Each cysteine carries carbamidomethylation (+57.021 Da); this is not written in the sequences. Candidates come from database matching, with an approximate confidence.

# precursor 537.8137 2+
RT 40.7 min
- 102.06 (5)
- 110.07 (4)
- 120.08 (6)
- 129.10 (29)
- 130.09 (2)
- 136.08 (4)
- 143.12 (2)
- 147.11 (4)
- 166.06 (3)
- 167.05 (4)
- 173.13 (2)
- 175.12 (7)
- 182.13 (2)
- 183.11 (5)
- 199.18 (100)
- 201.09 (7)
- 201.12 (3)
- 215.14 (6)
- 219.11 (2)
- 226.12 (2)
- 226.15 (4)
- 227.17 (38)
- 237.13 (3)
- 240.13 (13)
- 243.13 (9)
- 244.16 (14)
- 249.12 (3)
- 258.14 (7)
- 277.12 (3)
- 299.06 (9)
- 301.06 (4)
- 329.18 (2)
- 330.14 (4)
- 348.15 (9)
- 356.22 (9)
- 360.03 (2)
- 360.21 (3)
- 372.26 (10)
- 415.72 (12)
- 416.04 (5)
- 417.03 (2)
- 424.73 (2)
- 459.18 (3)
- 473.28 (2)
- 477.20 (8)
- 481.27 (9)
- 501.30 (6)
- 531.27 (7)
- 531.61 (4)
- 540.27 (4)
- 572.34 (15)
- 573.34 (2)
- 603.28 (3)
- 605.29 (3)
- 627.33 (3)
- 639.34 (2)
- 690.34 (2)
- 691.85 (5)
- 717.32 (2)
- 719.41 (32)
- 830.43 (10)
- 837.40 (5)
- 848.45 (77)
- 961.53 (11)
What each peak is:
  147.11 y1
  244.16 y2
  372.26 y3
  501.30 y4
  572.34 y5
  719.41 y6
  360.21 y6++
  848.45 y7
  424.73 y7++
  961.53 y8
  481.27 y8++
  227.17 b2
  356.22 b3
  129.10 y1-H2O
  130.09 y1-NH3
  226.15 y2-H2O
  830.43 y7-H2O
  415.72 y7-H2O++
  199.18 a2
  201.09 internal-AE
  215.14 internal-IE-CO
  219.11 internal-FA
  240.13 internal-EK-H2O
  243.13 internal-IE
  249.12 internal-EF-CO
  258.14 internal-EK
  277.12 internal-EF
  329.18 internal-AEK
  330.14 internal-EFA-H2O
  348.15 internal-EFA
  477.20 internal-EFAE
  102.06 E immonium
  120.08 F immonium
Call: IIEFAEKPK
Confidence: 99%
Modified residues: none; Theoretical neutral mass: 1073.6121 Da; Share of listed intensity explained: 81%; Bond coverage: 8 of 8; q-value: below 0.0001; Neutral mass: 1073.613 Da

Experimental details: Taxonomy: Marchantia polymorpha. Sample conditions: run type: fraction series; material: thallus with rhizoids; pooled conditions: Tak-1, Tak-2, Mpfer-1, Mpmri-1; extract: strong cation exchange fractionation; fraction: SCX fraction 8. Digestion: trypsin. Tandem mass spectra were obtained on Q Exactive Plus by means of HCD fragmentation.